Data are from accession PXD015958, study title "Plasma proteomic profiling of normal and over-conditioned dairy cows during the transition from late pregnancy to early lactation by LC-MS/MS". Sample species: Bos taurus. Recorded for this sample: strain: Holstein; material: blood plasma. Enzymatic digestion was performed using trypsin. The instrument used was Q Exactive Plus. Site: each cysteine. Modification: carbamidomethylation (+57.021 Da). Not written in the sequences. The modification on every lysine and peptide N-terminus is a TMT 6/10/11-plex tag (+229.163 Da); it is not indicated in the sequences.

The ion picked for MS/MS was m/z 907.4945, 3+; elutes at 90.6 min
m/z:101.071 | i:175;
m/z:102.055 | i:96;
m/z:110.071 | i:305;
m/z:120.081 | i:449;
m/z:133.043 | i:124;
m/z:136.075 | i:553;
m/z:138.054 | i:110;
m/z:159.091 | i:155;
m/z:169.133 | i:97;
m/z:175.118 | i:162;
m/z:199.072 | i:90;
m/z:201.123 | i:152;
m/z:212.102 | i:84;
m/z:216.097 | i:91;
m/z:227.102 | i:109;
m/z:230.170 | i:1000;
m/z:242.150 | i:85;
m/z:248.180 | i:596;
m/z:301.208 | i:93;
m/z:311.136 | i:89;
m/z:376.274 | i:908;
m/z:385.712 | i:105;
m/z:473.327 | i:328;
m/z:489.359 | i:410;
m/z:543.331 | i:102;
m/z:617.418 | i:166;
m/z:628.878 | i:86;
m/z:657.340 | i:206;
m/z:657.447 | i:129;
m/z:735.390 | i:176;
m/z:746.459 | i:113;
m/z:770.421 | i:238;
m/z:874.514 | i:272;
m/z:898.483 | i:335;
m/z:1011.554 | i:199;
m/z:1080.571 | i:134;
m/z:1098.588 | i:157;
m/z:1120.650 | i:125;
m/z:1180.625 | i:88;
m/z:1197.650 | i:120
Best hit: PSNELQLSVGNTMFVQEQLK (99%)
Mods: only the fixed ones
Chemical formula: C114[13C]8H200N28[15N]2O37S
Precursor mass error: -0.1 ppm
Bonds covered: 12 of 19
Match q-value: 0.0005
Protein's organism: Bos taurus
Measured neutral mass: 2719.462 Da
Residues whose order the peaks leave open: P1-E4, G10-M13, F14-V15
Fragment ions: 101.071 = Imm-Q, 102.055 = Imm-E, 120.081 = Imm-F, 201.123 = int. LS, 216.097 = int. NT, 230.170 = cleaved tag, 242.150 = int. LQ, 376.274 = y1, 489.359 = y2, 617.418 = y3, 657.340 = b4, 746.459 = y4, 770.421 = b5, 874.514 = y5, 898.483 = b6, 1011.554 = b7, 1080.571 = b8-H2O, 1098.588 = b8, 1120.650 = y7, 1180.625 = b9-NH3, 1197.650 = b9